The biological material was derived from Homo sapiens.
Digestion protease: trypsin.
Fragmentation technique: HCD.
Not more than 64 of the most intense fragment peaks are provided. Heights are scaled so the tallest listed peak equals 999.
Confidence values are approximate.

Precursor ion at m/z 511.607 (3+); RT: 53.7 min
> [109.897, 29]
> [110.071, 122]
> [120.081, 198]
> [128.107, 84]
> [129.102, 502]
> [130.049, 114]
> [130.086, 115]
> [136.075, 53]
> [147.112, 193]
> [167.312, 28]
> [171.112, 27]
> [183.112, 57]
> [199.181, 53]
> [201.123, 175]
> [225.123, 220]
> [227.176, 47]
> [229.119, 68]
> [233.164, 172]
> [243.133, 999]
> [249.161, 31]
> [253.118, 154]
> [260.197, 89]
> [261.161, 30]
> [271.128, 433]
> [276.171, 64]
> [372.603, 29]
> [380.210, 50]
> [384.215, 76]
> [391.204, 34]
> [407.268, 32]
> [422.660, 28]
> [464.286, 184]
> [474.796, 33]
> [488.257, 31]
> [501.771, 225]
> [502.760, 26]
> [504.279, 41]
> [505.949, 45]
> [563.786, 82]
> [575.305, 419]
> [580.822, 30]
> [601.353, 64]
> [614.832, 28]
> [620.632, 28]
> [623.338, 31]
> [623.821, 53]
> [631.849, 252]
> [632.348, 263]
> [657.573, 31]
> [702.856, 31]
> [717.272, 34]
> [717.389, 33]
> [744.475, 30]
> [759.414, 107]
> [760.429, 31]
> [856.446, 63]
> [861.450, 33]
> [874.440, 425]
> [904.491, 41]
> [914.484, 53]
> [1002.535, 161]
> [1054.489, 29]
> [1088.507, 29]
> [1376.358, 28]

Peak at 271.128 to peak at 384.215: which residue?
Difference 113.087, in line with leucine or isoleucine (L/I) (residue mass 113.084).

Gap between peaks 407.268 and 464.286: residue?
The gap is 57.018, which matches glycine (G), residue mass 57.021.

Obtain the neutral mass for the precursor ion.
Take the m/z, subtract 1.00728, multiply what remains by 3, and you get 1531.799 Da.

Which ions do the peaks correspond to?
110.07  immonium H
120.08  immonium F
129.10  y1-H2O
130.05  a1
130.09  y1-NH3
147.11  y1
199.18  int(LL-CO)
227.18  int(LL)
233.16  int(LF-CO)
243.13  a2
253.12  b2-H2O
260.20  y2
261.16  int(LF)
271.13  b2
276.17  int(FK)
380.21  y7^2+
384.22  b3
407.27  y3
464.29  y4
501.77  y9^2+
504.28  int(LFKD)
563.79  b10^2+
575.31  y10^2+
623.34  y11-NH3^2+
631.85  y11^2+
632.35  y11^2+ M+1
759.41  y7
874.44  y8
1002.54  y9

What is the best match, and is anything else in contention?
(ac)-DLLFKDSAHGFLK (prob. 0.99)

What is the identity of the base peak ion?
m/z 243.133 is due to a2, that is, the first 2 residues (DL), charge 1+, minus CO.